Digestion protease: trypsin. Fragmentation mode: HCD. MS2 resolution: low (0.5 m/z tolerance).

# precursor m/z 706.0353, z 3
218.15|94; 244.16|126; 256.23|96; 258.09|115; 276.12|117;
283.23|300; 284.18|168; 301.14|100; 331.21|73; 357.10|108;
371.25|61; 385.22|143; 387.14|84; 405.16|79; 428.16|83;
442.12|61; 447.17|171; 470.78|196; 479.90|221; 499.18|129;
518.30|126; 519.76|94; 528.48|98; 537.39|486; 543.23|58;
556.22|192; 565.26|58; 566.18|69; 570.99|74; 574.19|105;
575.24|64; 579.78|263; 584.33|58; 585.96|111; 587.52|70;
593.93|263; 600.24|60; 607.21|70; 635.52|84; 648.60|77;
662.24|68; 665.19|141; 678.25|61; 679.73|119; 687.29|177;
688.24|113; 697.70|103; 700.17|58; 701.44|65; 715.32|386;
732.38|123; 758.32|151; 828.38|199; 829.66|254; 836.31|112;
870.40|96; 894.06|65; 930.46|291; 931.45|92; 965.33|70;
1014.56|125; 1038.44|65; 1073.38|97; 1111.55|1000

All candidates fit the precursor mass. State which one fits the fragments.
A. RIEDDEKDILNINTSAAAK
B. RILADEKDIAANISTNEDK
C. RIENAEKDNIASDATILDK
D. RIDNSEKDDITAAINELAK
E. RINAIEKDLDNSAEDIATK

D

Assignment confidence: 99%
Peaks accounted for: y2 = 218.15, y3 = 331.21, a3 = 357.10, b3 = 385.22, y4-H2O = 442.12, b8++ = 479.90, b4 = 499.18, b9++ = 537.39, y5-H2O = 556.22, y11-H2O++ = 570.99, y5 = 574.19, y11++ = 579.78, b10++ = 593.93, b12++ = 679.73, y6 = 687.29, prec-H2O+++ = 700.17, y13++ = 701.44, b6 or b13++ = 715.32, y7 = 758.32, y8 = 829.66, y9 = 930.46, y9 iso1 = 931.45, b9 = 1073.38